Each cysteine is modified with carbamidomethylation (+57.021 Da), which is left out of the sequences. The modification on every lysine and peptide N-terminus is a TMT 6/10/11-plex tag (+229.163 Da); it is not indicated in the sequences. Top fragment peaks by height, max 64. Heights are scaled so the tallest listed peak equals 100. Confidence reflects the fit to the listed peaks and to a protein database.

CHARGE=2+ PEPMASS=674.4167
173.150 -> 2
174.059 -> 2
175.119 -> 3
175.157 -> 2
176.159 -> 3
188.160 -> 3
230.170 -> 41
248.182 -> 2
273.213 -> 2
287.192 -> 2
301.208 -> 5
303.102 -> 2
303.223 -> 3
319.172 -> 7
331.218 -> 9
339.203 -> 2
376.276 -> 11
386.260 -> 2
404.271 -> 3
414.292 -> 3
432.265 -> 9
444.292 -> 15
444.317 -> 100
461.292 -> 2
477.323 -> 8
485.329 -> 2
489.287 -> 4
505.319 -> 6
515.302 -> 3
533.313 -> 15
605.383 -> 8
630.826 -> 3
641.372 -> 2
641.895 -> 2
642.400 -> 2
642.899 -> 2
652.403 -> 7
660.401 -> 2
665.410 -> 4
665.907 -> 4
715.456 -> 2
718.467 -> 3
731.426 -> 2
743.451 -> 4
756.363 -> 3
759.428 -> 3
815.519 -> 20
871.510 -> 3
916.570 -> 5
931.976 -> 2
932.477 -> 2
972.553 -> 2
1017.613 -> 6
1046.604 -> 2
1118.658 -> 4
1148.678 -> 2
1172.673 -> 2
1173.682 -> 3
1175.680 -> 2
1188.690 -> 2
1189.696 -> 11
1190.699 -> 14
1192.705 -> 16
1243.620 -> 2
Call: TTTPLQTK - near certain
PTMs: only the fixed ones; Molecular formula: C54[13C]8H108N12[15N]2O18; Calculated monoisotopic mass: 1346.8175 Da; Mass error: +1.0 ppm; Matched intensity: 40%; Backbone bonds with an ion: 7 of 7; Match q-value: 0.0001; Neutral mass: 1346.819 Da; Stretches of unproven order: none
Assigned peaks:
173.150 -> 2 <n/a>
174.059 -> 2 <n/a>
175.119 -> 3 <n/a>
175.157 -> 2 <n/a>
176.159 -> 3 <n/a>
188.160 -> 3 <n/a>
230.170 -> 41 <tag ion>
248.182 -> 2 <n/a>
273.213 -> 2 <n/a>
287.192 -> 2 <n/a>
301.208 -> 5 <n/a>
303.102 -> 2 <n/a>
303.223 -> 3 <a1>
319.172 -> 7 <n/a>
331.218 -> 9 <b1>
339.203 -> 2 <internal-PLQ>
376.276 -> 11 <y1>
386.260 -> 2 <n/a>
404.271 -> 3 <a2>
414.292 -> 3 <n/a>
432.265 -> 9 <b2>
444.292 -> 15 <n/a>
444.317 -> 100 <n/a>
461.292 -> 2 <n/a>
477.323 -> 8 <y2>
485.329 -> 2 <n/a>
489.287 -> 4 <n/a>
505.319 -> 6 <a3>
515.302 -> 3 <b3-H2O>
533.313 -> 15 <b3>
605.383 -> 8 <y3>
630.826 -> 3 <n/a>
641.372 -> 2 <n/a>
641.895 -> 2 <n/a>
642.400 -> 2 <n/a>
642.899 -> 2 <n/a>
652.403 -> 7 <n/a>
660.401 -> 2 <n/a>
665.410 -> 4 <p-H2O²⁺>
665.907 -> 4 <p-NH3²⁺>
715.456 -> 2 <a5>
718.467 -> 3 <y4>
731.426 -> 2 <n/a>
743.451 -> 4 <b5>
756.363 -> 3 <n/a>
759.428 -> 3 <n/a>
815.519 -> 20 <y5>
871.510 -> 3 <b6>
916.570 -> 5 <y6>
931.976 -> 2 <n/a>
932.477 -> 2 <n/a>
972.553 -> 2 <b7>
1017.613 -> 6 <y7>
1046.604 -> 2 <n/a>
1118.658 -> 4 <n/a>
1148.678 -> 2 <n/a>
1172.673 -> 2 <n/a>
1173.682 -> 3 <n/a>
1175.680 -> 2 <n/a>
1188.690 -> 2 <n/a>
1189.696 -> 11 <n/a>
1190.699 -> 14 <n/a>
1192.705 -> 16 <n/a>
1243.620 -> 2 <n/a>

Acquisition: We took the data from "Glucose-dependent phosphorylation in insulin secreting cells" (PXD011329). Source species: Rattus norvegicus. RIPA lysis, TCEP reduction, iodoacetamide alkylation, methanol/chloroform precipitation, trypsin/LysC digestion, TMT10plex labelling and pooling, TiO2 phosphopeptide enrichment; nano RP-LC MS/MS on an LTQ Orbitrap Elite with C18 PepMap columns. Experimental condition: strain: INS-1E; material: cell lysate; medium: Krebs-Ringer bicarbonate HEPES buffer; multiplexed conditions: high glucose 16.7 mM and low glucose 2.5 mM at 5, 30 and 60 min. The proteins had been digested by trypsin. Measured on LTQ Orbitrap Elite.